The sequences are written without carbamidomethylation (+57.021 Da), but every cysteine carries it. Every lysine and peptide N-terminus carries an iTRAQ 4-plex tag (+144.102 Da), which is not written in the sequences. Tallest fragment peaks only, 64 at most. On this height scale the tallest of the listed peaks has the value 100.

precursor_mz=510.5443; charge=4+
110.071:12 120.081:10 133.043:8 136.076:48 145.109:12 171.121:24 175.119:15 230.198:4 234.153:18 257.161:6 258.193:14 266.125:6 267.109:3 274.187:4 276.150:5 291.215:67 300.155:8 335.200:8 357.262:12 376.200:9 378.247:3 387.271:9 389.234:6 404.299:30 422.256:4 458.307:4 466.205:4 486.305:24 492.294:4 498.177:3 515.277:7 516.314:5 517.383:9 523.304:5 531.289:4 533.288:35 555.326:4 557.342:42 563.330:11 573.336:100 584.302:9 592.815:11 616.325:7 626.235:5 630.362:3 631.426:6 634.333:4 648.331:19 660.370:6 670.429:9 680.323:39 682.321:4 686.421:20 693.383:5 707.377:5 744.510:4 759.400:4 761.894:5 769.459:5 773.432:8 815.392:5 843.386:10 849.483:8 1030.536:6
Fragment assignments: 291.215 y1 +K | 404.299 y2 +I | 517.383 y3 +L | 631.426 y4 +N | 744.510 y5 +I | 258.193 b1 +L | 357.262 b2 +V | 486.305 b3 +E | 557.342 b4 +A | 670.429 b5 +L | 1030.536 b8 +CAE | 584.302 b9(2+) +H | 648.331 b10(2+) +Q | 761.894 b12(2+) +IN | 274.187 y1-NH3 | 387.271 y2-NH3 | 230.198 a1 | 458.307 a3 | 300.155 internal-VEA | 466.205 internal-AEHQ | 498.177 internal-CAEH | 110.071 H immonium | 133.043 C(cam) immonium | 145.109 whole tag
Peptide: LVEALCAEHQINLIK (prob. 99%)
PTMs: only the fixed ones
Precursor mass error: -0.4 ppm
Share of listed intensity explained: 40%
Bonds covered: 12 of 14
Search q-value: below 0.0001
Protein match: Small ribosomal subunit protein eS12 (Rps12, P63323)
Location: 64-78
Neutral mass: 2038.148 Da
Order not fixed by the main ion series: C6-E8

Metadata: The sample originates from Mus musculus. Conditions of this sample: material: sperm; itraq mix: Cmtm4 knockout and wild type. The protease used was trypsin. Mass spectrometer: Q Exactive.